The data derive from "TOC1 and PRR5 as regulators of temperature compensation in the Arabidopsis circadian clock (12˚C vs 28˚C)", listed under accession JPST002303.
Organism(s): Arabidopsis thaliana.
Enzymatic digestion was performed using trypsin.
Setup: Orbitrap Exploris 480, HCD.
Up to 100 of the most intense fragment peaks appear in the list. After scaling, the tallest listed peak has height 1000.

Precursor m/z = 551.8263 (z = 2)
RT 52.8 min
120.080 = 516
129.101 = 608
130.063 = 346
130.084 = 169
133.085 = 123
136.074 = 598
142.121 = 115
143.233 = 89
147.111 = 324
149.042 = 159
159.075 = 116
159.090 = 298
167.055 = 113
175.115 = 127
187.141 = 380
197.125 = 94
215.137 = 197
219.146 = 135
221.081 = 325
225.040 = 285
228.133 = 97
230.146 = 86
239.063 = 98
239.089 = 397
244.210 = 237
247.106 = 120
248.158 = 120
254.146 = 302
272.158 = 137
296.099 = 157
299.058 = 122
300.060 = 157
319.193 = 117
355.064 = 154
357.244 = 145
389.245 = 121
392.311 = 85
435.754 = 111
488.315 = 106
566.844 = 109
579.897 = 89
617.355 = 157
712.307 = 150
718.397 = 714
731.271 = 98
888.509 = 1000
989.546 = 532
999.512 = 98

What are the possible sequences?
* ITGLTEVTLR - very strong, 99%

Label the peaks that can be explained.
175.115 (y1), 389.245 (y3), 488.315 (y4), 617.355 (y5), 718.397 (y6), 888.509 (y8), 989.546 (y9), 215.137 (b2), 272.158 (b3), 435.754 (y8-H2O²⁺), 197.125 (b2-H2O), 254.146 (b3-H2O), 187.141 (a2)

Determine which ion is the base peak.
The peak at m/z 888.509 is y8: the last 8 residues (GLTEVTLR), charge 1+.

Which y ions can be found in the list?
y1, y3, y4, y5, y6, y8 and y9.

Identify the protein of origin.
Plant-specific TFIIB-related protein 1 (PBRP1, O23215), residues 295 to 304; it is shared, with other genes numbering 2.

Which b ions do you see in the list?
b2 and b3.